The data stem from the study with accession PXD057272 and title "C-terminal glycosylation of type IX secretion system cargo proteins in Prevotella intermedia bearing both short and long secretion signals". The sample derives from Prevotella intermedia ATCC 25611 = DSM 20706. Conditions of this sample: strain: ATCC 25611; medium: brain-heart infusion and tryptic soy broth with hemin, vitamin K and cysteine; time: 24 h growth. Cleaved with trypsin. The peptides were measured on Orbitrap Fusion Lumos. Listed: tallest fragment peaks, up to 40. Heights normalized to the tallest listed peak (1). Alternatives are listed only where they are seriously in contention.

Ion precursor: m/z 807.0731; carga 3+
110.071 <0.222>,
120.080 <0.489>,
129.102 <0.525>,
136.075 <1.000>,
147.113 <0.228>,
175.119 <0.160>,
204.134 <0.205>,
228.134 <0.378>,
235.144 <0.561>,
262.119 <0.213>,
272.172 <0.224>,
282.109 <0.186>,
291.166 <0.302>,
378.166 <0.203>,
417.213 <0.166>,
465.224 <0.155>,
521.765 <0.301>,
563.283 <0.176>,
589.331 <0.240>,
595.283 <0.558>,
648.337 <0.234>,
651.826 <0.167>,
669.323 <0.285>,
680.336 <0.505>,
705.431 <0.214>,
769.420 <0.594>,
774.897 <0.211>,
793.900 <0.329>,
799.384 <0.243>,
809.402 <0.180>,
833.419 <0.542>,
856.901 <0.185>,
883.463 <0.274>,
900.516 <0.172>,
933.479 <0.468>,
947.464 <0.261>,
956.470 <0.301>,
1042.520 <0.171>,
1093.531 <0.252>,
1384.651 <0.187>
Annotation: 147.113 = y1, 204.134 = y2, 291.166 = y3, 589.331 = y6, 833.419 = y8, 417.213 = y8²⁺, 947.464 = y9, 262.119 = b2, 669.323 = b5, 465.224 = b7²⁺, 1042.520 = b8, 521.765 = b8²⁺, 595.283 = b9²⁺, 651.826 = b10²⁺, 680.336 = b11²⁺, 793.900 = b13²⁺, 129.102 = y1-H2O, 769.420 = y8-CH4SO, 883.463 = y9-CH4SO, 228.134 = IN internal, 110.071 = H immonium, 120.080 = F immonium, 136.075 = Y immonium
ID: FNNHRPYLM(ox)LGINPM(ox)ANLSGK (99%)
PTMs: oxidation on M9 and oxidation on M15
Elemental formula: C106H167N31O30S2
Bonds covered: 13 of 20
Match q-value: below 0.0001
Measured neutral mass: 2418.197 Da
Order not fixed by the main ion series: F1-N2, N3-R5, P6-Y7, P14-M15, A16-L18